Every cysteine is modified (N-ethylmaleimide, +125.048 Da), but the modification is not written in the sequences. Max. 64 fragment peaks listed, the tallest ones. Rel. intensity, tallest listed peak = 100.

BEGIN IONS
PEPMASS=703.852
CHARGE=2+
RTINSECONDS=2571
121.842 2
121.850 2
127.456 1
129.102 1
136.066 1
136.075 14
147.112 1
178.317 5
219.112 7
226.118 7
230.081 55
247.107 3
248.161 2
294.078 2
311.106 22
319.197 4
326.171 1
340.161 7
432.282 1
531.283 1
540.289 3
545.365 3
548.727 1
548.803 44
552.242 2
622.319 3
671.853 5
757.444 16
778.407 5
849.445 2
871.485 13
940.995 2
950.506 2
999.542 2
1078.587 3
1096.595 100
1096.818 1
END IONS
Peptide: YM[Oxidation]PQNPDLIATK
Confidence in the match: confident, 99%
Mods: oxidation on M2; Calculated mass: 1405.6912 Da; Backbone bonds with an ion: 10 of 11; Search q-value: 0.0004; Neutral mass: 1405.689 Da
Peak annotations: y(1)-H2O 129.102 | imm. Y 136.075 | y(1) 147.112 | PQ internal 226.118 | b(2)-CH4SO 247.107 | y(2) 248.161 | b(2) 311.106 | y(3) 319.197 | PDL internal 326.171 | PQN internal 340.161 | y(4) 432.282 | y(10)-NH3++ 540.289 | y(5) 545.365 | y(10)++ 548.803 | PQNPD internal 552.242 | y(11)++ 622.319 | prec-CH4SO++ 671.853 | y(7) 757.444 | y(8) 871.485 | y(9) 999.542 | y(10)-H2O 1078.587 | y(10) 1096.595

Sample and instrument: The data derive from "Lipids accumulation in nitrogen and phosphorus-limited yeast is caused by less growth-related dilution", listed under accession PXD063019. Species listed for the study: Yarrowia lipolytica and Rhodotorula toruloides. Peptides were generated by digestion with trypsin. Fragmented by HCD.